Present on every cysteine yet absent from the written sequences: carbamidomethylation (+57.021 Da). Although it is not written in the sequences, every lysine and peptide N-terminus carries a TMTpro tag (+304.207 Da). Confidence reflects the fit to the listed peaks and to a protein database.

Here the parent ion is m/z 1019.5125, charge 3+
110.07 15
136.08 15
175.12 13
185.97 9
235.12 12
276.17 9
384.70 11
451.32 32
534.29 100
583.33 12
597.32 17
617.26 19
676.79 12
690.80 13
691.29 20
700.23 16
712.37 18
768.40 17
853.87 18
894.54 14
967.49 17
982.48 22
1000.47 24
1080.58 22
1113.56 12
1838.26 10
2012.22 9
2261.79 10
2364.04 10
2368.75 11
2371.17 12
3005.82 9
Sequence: FMENSSIIACYNELIQIEHGEVR
Probability correct: 0.90
Other candidates: none
Mods: only the fixed ones
Formula: C127[13C]7H211N33[15N]2O42S2
Precursor mass error: +2.9 ppm
Intensity explained: 33%
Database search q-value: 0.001
Source protein: High affinity cAMP-specific and IBMX-insensitive 3',5'-cyclic phosphodiesterase 8B (Pde8b, E9Q4S1)
Protein positions: 218-240
Protein's organism: Mus musculus
Observed mass: 3055.516 Da
Stretches of unproven order: F1-M2, N4-S6, I8-L14, Q16-E18, H19-V22
Peak identities: 1000.47 is b6; 1080.58 is y9; 982.48 is b6-H2O; 712.37 is b3; 597.32 is y5; 967.49 is y8; 110.07 is imm(H); 136.08 is imm(Y); 175.12 is y1; 1113.56 is b7; 583.33 is b2

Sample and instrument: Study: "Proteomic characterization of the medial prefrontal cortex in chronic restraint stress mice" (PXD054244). Species sampled: Mus musculus. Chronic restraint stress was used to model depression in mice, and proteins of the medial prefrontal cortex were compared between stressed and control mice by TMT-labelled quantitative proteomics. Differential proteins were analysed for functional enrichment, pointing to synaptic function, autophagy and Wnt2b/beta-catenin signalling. Peptides were generated by digestion with trypsin. What were the spectra measured on? Orbitrap Fusion Lumos.